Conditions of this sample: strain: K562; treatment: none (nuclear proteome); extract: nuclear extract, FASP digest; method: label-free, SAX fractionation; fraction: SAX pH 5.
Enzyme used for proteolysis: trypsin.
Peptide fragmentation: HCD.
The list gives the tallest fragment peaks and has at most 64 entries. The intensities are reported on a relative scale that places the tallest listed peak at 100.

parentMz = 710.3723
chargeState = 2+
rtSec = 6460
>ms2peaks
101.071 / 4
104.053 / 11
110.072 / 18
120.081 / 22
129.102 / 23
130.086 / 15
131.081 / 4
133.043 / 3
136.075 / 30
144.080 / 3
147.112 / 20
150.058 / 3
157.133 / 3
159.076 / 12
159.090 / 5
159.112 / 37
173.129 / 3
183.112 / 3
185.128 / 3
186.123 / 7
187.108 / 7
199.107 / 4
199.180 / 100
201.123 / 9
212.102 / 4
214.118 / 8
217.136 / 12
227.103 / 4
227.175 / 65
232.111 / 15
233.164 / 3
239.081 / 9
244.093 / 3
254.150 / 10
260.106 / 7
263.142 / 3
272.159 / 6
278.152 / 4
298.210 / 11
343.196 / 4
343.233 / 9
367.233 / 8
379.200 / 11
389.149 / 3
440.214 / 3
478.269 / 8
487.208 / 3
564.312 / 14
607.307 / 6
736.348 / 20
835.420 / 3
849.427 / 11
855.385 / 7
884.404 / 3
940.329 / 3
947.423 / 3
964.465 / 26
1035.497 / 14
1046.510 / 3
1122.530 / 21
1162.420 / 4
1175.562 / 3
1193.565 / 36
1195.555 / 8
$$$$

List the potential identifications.
* LLASAN[+0.9840]LEEVTMK (99%)

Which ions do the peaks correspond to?
immonium M = 104.053 | y1-H2O = 129.102 | y1-NH3 = 130.086 | internal AS-CO = 131.081 | y1 = 147.112 | internal LA-CO = 157.133 | internal AS = 159.076 | internal VT-CO = 173.129 | internal VT-H2O = 183.112 | internal LA = 185.128 | a2 = 199.180 | internal VT = 201.123 | b2 = 227.175 | internal LAS-H2O = 254.150 | internal LAS = 272.159 | y2 = 278.152 | b3 = 298.210 | internal LASA = 343.196 | b4-H2O = 367.233 | y3 = 379.200 | y4 = 478.269 | y5 = 607.307 | y6 = 736.348 | y7 = 849.427 | y8 = 964.465 | y9 = 1035.497 | y10 = 1122.530 | y11-H2O = 1175.562 | y11 = 1193.565